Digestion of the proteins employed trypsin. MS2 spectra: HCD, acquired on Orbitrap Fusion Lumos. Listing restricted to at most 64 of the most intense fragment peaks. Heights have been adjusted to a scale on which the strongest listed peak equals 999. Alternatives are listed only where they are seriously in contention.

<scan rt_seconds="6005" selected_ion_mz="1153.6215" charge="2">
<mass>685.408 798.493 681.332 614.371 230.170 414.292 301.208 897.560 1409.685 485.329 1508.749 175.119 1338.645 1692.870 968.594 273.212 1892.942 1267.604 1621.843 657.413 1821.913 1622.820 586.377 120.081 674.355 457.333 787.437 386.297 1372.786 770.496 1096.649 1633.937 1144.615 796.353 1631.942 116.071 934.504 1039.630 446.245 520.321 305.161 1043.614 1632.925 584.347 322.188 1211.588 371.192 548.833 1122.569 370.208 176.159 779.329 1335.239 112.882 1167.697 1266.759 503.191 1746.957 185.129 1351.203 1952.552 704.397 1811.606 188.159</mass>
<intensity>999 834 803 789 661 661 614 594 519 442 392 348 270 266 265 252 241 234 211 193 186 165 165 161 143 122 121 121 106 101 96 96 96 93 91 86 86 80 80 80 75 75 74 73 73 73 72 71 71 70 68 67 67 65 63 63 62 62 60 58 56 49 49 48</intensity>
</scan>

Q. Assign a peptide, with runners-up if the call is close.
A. (tmt)-ALAEAIVAAGAVMIDNSSAFR (confident, 99%)

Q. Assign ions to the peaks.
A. 120.081 -> imm F, 175.119 -> y1, 185.129 -> int. LA, 230.170 -> cleaved tag, 273.212 -> a1, 301.208 -> b1, 305.161 -> y2-NH3, 322.188 -> y2, 386.297 -> a2, 414.292 -> b2, 457.333 -> a3, 485.329 -> b3, 586.377 -> a4, 614.371 -> b4, 657.413 -> a5, 681.332 -> y6, 685.408 -> b5, 770.496 -> a6, 779.329 -> y7-NH3, 796.353 -> y7, 798.493 -> b6, 897.560 -> b7, 968.594 -> b8, 1039.630 -> b9, 1096.649 -> b10, 1144.615 -> precursor-H2O++, 1167.697 -> b11, 1266.759 -> b12, 1267.604 -> y12, 1338.645 -> y13, 1409.685 -> y14, 1508.749 -> y15, 1621.843 -> y16, 1622.820 -> y16 isotope, 1692.870 -> y17, 1821.913 -> y18, 1892.942 -> y19